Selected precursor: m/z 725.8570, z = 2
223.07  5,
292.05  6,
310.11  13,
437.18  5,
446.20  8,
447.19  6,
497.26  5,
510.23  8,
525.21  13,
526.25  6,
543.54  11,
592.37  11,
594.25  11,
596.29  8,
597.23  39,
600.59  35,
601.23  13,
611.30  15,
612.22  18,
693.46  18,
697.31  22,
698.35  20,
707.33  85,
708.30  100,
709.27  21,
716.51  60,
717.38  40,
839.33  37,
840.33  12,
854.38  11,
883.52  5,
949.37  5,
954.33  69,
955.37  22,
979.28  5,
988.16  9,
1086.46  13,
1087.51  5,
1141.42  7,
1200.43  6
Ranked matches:
  SYNK[Label:2H(4)]DLESAEER[Label:13C(6)] | confident
Monoisotopic mass: 1449.6981 Da; Mass error: +0.9 ppm; Explained intensity: 73%; Bond coverage: 7 of 11; Protein match: 26S proteasome non-ATPase regulatory subunit 3 (PSMD3, O43242); Position in protein: 500-511; Organism: Homo sapiens; Neutral mass: 1449.699 Da
Peak labels: 708.30 = b6-NH3 or y6-H2O, 707.33 = b6-H2O, 954.33 = y8, 716.51 = p-H2O^2, 597.23 = y5, 839.33 = y7, 600.59 = y10^2, 697.31 = a6, 955.37 = y8 M+1, 612.22 = b5, 310.11 = y2, 1086.46 = y9, 840.33 = y7 M+1, 594.25 = b5-H2O, 854.38 = b7, 510.23 = y4, 1141.42 = b10, 1200.43 = y10, 292.05 = y2-H2O, 1087.51 = y9 M+1, 497.26 = b4, 223.07 = a2

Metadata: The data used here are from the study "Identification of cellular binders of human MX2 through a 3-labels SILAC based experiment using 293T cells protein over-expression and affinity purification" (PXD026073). The sample is from Homo sapiens. Conditions of this sample: strain: 293T; material: cell lysate; extract: streptavidin affinity purification. Proteolytic enzyme: trypsin. Which instrument? LTQ Orbitrap Velos. Low-resolution MS/MS; allow 0.5 m/z on fragment masses.